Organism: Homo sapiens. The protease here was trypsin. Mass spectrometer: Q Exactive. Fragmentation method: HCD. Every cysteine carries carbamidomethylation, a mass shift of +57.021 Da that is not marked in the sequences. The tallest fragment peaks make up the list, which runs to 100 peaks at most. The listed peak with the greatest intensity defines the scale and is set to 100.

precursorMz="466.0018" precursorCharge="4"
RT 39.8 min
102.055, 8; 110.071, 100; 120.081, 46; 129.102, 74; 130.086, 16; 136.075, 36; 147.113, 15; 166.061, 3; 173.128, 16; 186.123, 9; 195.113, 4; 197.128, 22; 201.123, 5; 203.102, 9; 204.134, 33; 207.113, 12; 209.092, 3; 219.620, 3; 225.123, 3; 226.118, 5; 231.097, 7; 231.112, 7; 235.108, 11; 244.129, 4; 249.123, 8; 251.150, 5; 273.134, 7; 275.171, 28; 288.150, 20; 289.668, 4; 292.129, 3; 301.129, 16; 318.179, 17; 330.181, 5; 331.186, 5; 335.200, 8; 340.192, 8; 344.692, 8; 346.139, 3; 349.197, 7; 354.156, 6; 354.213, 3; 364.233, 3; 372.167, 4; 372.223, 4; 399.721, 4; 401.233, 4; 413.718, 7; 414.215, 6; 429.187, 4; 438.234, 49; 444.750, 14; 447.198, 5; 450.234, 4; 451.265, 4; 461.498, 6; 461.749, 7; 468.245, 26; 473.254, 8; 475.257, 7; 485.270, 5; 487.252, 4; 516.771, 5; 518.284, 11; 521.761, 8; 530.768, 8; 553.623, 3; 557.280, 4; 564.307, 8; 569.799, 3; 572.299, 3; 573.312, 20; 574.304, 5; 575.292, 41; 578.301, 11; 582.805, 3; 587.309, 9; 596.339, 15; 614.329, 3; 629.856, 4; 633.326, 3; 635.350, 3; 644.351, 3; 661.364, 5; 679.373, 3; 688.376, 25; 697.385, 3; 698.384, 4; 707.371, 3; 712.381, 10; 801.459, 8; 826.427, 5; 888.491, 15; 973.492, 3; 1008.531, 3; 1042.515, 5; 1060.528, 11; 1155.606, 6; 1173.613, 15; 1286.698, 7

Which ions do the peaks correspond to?
102.055,immonium E
110.071,immonium H
120.081,immonium F
129.102,y1-H2O+
130.086,y1-NH3+
136.075,immonium Y
147.113,y1+
173.128,int SI-CO
186.123,y2-H2O+
197.128,a2+
201.123,int SI
203.102,int TE-CO
204.134,y2+
207.113,b2-H2O+
219.620,y4++
225.123,b2+
231.097,int TE
235.108,int FS
244.129,int KD
251.150,int IH
273.134,int HY-CO
275.171,y3+
288.150,y5++
289.668,b5-H2O++
292.129,int YAG
301.129,int HY
340.192,b6-H2O++
344.692,y6++
349.197,b6++
364.233,int IIH
372.167,int HYA
372.223,int KDK
401.233,y7++
413.718,b7++
414.215,int IHY
429.187,int HYAG
438.234,y4+
444.750,y8++
450.234,b4-H2O+
451.265,int SIIH
461.498,precursor-H2O++++
461.749,precursor-NH3++++
468.245,b4+
475.257,b12+++
487.252,b8++
518.284,y9++
521.761,b9-H2O++
530.768,b9++
572.299,b15+++
575.292,y5+
578.301,b10-H2O++
582.805,y10++
587.309,b10++
596.339,b5+
633.326,y11++
679.373,b6-H2O+
688.376,y6+
697.385,b6+
712.381,b12++
801.459,y7+
826.427,b7+
888.491,y8+
973.492,b8+
1042.515,b9-H2O+
1060.528,b9+
1155.606,b10-H2O+
1173.613,b10+
1286.698,b11+

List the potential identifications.
(pyro)-QLKDKTEFSIIHYAGK
ID confidence: 0.99

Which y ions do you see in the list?
y1, y2, y3, y4, y5, y6, y7, y8, y9, y10 and y11.

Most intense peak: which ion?
At m/z 110.071 the ion is immonium H, which denotes the immonium ion of histidine.